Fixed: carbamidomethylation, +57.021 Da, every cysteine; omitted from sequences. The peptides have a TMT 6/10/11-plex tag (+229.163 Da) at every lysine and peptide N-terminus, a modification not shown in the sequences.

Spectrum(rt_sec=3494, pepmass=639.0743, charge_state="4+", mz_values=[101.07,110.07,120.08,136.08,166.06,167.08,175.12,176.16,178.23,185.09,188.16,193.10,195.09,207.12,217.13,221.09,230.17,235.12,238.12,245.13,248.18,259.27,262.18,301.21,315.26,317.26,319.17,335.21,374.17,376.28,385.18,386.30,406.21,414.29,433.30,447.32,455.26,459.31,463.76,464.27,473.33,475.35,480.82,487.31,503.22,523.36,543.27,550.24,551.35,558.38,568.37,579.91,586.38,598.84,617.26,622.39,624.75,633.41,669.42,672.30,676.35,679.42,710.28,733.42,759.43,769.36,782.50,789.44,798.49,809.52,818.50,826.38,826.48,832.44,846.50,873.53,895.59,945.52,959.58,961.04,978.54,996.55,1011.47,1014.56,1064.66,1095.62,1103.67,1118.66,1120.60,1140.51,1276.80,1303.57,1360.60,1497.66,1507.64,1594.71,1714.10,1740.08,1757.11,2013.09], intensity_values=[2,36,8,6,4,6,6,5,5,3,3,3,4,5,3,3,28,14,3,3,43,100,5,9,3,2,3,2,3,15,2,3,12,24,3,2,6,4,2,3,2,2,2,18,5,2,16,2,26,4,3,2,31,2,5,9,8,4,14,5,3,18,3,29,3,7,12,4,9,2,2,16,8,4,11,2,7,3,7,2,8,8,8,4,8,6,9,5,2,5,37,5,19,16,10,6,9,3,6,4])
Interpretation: SGLVM[Oxidation]LLPHGYEGQGPEHSSGR (confidence 99%)
Modifications: oxidation on M5
Elemental formula: C107[13C]4H174N31[15N]O35S
Error: +1.4 ppm
Matched intensity: 38%
Protein match: 2-oxoglutarate dehydrogenase E1 component (odhA, P23129)
Location: 716-737
Species: Bacillus subtilis
Order not fixed by the main ion series: S1-L3, G13-Q14, S20-G21
Labelled peaks:
101.07 → Q immonium
110.07 → H immonium
136.08 → Y immonium
175.12 → y1
230.17 → tag ion
319.17 → y3
385.18 → y7^2
406.21 → y4
459.31 → a3
487.31 → b3
543.27 → y5
558.38 → a4
568.37 → b4-H2O
586.38 → b4
669.42 → b5-CH4SO
672.30 → y6
733.42 → b5
769.36 → y7
782.50 → b6-CH4SO
818.50 → a6
826.38 → y8
846.50 → b6
895.59 → b7-CH4SO
959.58 → b7
1011.47 → y10
1140.51 → y11
1303.57 → y12
1360.60 → y13
1497.66 → y14
1594.71 → y15

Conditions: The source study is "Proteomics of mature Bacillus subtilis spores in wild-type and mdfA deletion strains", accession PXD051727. Sample organism: Bacillus subtilis PY79. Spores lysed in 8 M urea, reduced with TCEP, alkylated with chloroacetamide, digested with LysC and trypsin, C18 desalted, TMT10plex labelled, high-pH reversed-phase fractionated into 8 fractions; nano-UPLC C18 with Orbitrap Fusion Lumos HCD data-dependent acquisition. Recorded for this sample: strain: PY79; material: mature spores; extract: high pH reversed-phase peptide fraction; fraction: 6. The sample was digested using trypsin.